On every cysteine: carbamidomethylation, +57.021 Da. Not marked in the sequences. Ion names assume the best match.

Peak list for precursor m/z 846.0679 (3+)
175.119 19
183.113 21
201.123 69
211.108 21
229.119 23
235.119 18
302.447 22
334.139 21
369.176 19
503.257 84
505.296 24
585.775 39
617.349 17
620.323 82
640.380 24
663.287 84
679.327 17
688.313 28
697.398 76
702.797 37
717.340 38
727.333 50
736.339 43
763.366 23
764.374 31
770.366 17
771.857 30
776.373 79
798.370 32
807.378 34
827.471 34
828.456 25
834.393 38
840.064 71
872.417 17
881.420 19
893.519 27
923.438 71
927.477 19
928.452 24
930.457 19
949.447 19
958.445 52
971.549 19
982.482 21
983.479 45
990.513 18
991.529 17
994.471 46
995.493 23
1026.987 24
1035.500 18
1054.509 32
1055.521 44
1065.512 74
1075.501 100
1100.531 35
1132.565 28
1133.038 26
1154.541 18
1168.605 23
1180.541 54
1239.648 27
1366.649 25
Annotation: 175.119 (y1+), 201.123 (a2+), 211.108 (b2-H2O+), 229.119 (b2+), 235.119 (internal PH), 369.176 (b4-H2O+), 503.257 (y5+), 585.775 (b11++), 663.287 (y6+), 727.333 (b14-H2O++), 736.339 (b14++), 771.857 (b15++), 776.373 (y7+), 798.370 (b16-H2O++), 807.378 (b16++), 840.064 (p-H2O+++), 923.438 (y8+), 928.452 (b18-H2O++), 949.447 (y18-H2O++), 958.445 (y18++), 994.471 (y9+), 1026.987 (y19++), 1065.512 (y10+), 1075.501 (y20++), 1154.541 (y22++), 1180.541 (y11+), 1366.649 (y13+)
Top hit: EVGTPHGIILDSVDAAFICPGSSR plus a potassium ion in place of a proton (+37.956 Da), site not determined (prob. 90%)
Protein match: Hemopexin (HPX, P02790) | Position in protein: 348-371 | Neutral mass: 2535.182 Da

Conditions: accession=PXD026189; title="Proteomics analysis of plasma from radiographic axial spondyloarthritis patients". The sample is from Homo sapiens. The peptides come from proteins digested with trypsin. Acquisition instrument: Q Exactive HF.